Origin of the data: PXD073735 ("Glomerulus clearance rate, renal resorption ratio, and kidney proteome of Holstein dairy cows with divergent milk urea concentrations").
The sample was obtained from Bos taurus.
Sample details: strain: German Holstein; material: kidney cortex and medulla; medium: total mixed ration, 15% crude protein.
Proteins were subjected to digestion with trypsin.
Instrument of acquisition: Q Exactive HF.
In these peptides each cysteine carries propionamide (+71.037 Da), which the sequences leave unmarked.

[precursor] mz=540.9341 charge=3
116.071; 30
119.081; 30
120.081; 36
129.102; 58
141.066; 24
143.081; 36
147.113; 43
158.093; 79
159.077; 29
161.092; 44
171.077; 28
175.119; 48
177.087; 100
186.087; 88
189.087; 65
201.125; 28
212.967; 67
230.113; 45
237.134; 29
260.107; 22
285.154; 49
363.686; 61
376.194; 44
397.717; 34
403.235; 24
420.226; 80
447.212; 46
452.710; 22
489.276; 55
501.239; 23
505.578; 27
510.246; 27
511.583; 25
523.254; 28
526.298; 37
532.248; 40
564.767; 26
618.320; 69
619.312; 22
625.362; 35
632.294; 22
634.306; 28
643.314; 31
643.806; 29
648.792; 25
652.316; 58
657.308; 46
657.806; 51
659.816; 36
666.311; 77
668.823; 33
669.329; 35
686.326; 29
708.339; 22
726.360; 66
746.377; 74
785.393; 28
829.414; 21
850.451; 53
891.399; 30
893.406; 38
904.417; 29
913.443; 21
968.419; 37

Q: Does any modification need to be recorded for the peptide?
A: None.

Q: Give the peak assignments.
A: a2 at 158.093, y2-H2O at 159.077, y2 at 177.087, b2 at 186.087, b3 at 285.154, b5 at 523.254, b12-H2O 2+ at 657.308, b12-NH3 2+ at 657.806, y12-H2O 2+ at 659.816, b12 2+ at 666.311, y12 2+ at 668.823, y12 2+ 13C at 669.329, b6 at 686.326, y7 at 708.339, b7 at 785.393, b8 at 913.443

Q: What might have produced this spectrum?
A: NAVHTYVQHGSHLSA
Reliability: near certain

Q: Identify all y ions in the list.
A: y2, y7 and y12.

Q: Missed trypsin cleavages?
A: Count: 0.